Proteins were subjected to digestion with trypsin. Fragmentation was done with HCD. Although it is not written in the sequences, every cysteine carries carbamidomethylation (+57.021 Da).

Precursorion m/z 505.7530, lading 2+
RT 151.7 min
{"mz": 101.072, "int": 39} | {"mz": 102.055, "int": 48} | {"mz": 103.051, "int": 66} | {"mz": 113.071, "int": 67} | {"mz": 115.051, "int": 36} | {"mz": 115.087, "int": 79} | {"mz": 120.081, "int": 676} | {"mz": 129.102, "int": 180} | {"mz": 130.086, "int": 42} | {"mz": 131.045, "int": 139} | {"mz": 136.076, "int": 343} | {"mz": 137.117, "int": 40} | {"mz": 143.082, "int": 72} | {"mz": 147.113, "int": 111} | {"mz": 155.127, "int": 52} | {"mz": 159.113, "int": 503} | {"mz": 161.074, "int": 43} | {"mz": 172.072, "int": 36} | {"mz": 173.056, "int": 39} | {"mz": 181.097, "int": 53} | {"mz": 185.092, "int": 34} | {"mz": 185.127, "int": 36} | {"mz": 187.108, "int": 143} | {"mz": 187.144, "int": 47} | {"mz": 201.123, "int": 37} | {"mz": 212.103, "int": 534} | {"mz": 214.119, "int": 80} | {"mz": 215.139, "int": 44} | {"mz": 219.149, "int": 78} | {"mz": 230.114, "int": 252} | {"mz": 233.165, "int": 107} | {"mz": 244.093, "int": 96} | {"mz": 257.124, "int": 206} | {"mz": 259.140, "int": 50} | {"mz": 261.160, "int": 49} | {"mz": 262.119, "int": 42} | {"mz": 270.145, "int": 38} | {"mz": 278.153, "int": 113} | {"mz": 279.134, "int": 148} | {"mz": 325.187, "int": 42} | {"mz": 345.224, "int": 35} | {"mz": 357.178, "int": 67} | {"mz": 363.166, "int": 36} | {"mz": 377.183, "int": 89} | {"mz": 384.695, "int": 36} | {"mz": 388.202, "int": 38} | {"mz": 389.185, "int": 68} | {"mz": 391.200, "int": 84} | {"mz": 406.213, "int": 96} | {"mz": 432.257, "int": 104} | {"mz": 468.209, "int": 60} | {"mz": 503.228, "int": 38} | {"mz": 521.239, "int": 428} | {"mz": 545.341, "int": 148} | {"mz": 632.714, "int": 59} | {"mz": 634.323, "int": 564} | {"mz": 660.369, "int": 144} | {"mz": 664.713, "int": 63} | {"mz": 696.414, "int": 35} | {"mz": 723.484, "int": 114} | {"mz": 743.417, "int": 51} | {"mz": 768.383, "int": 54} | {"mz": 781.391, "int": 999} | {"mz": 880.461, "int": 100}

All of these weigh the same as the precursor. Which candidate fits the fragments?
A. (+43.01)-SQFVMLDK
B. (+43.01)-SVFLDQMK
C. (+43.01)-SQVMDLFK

B

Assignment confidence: 0.99
Fragment annotation: 101.072 is Q immonium, 103.051 is a1, 120.081 is F immonium, 129.102 is y1-H2O, 130.086 is y1-NH3, 131.045 is b1, 147.113 is y1, 212.103 is b2-H2O, 230.114 is b2, 233.165 is int FL-CO, 244.093 is int DQ, 261.160 is int FL, 278.153 is y2, 357.178 is int LDQ, 377.183 is b3, 388.202 is y3-H2O, 389.185 is y3-NH3, 391.200 is y6++, 406.213 is y3, 503.228 is y4-H2O, 521.239 is y4, 634.323 is y5, 781.391 is y6, 880.461 is y7